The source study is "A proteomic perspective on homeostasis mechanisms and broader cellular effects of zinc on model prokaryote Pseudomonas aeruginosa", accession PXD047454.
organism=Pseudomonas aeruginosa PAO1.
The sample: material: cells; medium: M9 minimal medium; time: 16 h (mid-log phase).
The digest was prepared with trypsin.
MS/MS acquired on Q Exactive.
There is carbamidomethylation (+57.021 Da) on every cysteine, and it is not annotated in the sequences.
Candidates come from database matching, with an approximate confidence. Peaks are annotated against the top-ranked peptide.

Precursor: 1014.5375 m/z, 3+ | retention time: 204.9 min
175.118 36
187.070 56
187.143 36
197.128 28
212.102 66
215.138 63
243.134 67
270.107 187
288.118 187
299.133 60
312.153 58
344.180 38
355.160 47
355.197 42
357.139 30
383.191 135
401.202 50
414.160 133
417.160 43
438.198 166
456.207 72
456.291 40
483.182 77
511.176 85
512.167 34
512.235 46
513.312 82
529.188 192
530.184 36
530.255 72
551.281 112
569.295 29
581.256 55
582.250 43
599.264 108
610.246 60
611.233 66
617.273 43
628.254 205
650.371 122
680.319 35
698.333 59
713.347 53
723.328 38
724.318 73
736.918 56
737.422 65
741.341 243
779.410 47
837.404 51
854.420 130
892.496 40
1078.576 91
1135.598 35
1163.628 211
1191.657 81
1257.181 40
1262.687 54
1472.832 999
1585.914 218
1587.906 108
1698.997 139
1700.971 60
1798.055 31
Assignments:
175.118  y1 +R
456.291  y4 +PAL
513.312  y5 +G
650.371  y6 +H
779.410  y7 +E
892.496  y8 +L
1078.576  y9 +W
1191.657  y10 +L
1262.687  y11 +A
1472.832  y13 +PL
736.918  y13(2+)
1585.914  y14 +I
1698.997  y15 +I
1798.055  y16 +V
1163.628  y21(2+)
187.070  b2 +DA
288.118  b3 +T
401.202  b4 +L
617.273  b6 +ES
270.107  b3-H2O
383.191  b4-H2O
512.235  b5-H2O
599.264  b6-H2O
698.333  b7-H2O
187.143  int TL-CO
197.128  int VP
212.102  int PN
215.138  int TL
243.134  int LE
299.133  int PNS
344.180  int TLE
414.160  int PNSD
417.160  int SDDV
529.188  int PNSDD
628.254  int PNSDDV
737.422  y13(2+) M+1
Sequences that fit:
  DATLESVPNSDDVIIPLALWLEHGPALR [99%]
Mods: none
Formula: C137H217N35O43
Calculated mass: 3040.5870 Da
Explained intensity: 68%
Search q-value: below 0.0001
Species: Pseudomonas aeruginosa
Residues whose order the peaks leave open: D1-A2, E5-S6, P8-D12, P16-L17, P25-L27